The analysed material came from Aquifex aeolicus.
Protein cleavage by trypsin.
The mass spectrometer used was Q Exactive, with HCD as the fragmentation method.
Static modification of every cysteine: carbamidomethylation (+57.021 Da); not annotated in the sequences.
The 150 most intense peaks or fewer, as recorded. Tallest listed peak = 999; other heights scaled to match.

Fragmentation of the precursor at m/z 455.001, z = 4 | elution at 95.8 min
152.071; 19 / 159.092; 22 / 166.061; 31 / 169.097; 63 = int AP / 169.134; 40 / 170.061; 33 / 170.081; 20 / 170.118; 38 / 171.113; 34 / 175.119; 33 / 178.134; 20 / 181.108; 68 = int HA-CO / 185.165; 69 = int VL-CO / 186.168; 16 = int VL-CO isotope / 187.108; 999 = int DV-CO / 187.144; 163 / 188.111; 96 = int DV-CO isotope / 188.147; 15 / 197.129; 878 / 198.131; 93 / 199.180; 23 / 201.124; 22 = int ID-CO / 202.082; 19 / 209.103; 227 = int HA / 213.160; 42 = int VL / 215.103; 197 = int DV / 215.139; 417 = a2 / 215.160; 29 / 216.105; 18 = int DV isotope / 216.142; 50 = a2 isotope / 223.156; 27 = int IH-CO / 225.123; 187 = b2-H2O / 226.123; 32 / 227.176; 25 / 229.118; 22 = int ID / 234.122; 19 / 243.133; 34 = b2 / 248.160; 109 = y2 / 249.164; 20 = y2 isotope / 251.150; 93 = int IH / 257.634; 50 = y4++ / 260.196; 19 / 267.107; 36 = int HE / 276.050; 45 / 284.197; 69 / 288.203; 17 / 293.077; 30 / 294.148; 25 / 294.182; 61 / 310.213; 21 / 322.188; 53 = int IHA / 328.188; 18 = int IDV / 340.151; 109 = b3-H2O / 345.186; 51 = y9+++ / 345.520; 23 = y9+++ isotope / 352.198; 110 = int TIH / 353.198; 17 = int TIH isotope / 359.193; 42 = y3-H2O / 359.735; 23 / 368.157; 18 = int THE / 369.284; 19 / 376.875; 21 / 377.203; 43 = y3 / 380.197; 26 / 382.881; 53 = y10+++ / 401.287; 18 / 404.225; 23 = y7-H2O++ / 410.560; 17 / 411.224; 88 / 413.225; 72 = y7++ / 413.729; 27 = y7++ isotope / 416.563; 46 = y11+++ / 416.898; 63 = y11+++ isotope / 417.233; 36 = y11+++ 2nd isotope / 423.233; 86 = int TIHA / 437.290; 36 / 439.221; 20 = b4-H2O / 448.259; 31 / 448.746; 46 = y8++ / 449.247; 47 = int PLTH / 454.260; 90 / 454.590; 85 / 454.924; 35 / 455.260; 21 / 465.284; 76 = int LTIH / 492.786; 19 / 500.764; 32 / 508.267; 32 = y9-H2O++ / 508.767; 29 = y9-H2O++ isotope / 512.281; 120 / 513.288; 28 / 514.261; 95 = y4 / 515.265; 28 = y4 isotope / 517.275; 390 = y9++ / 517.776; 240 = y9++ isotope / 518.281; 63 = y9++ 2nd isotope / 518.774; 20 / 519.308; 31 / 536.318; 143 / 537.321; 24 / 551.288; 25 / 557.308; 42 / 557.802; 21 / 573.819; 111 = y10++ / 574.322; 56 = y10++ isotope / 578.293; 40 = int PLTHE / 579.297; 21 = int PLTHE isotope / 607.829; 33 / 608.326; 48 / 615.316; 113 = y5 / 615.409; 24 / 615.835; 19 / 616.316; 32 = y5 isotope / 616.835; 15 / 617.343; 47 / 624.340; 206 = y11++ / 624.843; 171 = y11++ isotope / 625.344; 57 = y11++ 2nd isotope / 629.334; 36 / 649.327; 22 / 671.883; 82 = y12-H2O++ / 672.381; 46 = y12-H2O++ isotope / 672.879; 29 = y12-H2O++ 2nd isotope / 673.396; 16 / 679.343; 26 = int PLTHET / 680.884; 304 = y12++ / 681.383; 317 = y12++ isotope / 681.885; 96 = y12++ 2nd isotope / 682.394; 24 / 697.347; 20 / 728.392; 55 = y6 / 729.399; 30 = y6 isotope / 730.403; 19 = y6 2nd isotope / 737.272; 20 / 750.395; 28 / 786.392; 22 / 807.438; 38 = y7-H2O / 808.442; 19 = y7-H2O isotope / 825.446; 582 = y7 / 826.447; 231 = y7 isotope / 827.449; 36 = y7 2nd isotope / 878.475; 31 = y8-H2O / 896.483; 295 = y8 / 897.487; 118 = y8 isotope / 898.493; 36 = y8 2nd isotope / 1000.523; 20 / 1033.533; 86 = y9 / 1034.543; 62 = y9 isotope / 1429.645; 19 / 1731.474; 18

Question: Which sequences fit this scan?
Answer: EIDVLTIHAPLTHETK
Posterior probability: 99%

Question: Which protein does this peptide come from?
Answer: D-3-phosphoglycerate dehydrogenase (serA, O67741), residues 196 to 211.

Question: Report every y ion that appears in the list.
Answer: y2, y3, y4, y5, y6, y7, y8, y9, y10, y11 and y12.

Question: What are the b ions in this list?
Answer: b2.

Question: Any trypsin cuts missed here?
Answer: It has none.